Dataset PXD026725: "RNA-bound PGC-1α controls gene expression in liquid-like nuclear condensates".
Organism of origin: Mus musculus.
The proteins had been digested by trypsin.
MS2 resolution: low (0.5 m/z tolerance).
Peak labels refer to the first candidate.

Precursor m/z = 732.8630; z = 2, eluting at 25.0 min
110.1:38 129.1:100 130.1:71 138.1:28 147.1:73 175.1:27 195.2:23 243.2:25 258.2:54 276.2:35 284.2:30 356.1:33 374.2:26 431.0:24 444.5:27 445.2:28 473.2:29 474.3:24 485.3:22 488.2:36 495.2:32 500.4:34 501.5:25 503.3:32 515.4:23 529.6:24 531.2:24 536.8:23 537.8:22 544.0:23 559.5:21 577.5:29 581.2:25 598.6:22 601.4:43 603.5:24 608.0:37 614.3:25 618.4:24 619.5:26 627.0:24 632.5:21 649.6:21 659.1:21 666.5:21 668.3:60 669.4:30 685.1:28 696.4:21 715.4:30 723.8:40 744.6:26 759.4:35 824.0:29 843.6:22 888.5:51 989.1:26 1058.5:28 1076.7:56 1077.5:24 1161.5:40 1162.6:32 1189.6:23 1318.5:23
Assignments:
129.1,y1-18
147.1,y1
668.3,y12(2+)
1076.7,b10
258.2,a2
888.5,b8
601.4,b5
723.8,parent-18(2+)
759.4,b7
276.2,y2
577.5,y5
1058.5,b10-18
1077.5,b10 M+1
1189.6,b11
485.3,b4-17
Best hit: ERSEVTGETSLEK (very high)
Molecular formula: C59H101N17O26
Intensity explained: 33%
Measured neutral mass: 1463.711 Da
Order not shown by the fragments: R2-V5, T6-G7, T9-S10